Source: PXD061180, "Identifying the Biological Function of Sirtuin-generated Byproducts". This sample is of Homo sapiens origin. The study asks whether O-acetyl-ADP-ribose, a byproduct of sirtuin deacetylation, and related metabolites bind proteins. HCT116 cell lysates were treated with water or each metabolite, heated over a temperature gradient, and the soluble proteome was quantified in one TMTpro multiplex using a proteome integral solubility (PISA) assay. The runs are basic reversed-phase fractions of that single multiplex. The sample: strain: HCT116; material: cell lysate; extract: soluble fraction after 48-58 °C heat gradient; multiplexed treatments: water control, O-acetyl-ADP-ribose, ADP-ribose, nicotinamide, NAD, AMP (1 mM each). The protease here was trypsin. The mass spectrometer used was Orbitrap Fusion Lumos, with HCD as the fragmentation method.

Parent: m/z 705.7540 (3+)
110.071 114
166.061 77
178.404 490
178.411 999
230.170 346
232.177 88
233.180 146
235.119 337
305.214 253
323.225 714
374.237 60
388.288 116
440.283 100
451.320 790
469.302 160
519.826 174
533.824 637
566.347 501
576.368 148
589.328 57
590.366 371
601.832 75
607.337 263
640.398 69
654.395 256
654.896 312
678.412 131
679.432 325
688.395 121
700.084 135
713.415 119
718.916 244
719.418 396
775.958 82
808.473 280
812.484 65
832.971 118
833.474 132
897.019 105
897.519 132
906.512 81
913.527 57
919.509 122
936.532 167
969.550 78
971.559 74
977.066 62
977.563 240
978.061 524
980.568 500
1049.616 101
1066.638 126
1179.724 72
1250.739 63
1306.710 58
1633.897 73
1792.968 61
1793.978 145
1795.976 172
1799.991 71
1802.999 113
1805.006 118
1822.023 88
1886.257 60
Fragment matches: y1 +K(tmtpro) (451.32), y3 +DI (679.43), y5 +EQ (936.53), y6 +L (1049.62), b3++ +(tmtpro)-K(tmtpro)AE (469.30), b4 +E (1066.64), b4++ (533.82), b5 +L (1179.72), b5++ (590.37), b7++ +EQ (718.92), b9++ +DI (832.97), y5-NH3 (919.51), parent-NH3+++ (700.08), cleaved tag (305.21), b7++ iso1 (719.42), b9++ iso1 (833.47)
Candidates:
1) (tmtpro)-K(tmtpro)AEELEQDIK(tmtpro) [70%]
Observed mass: 2114.240 Da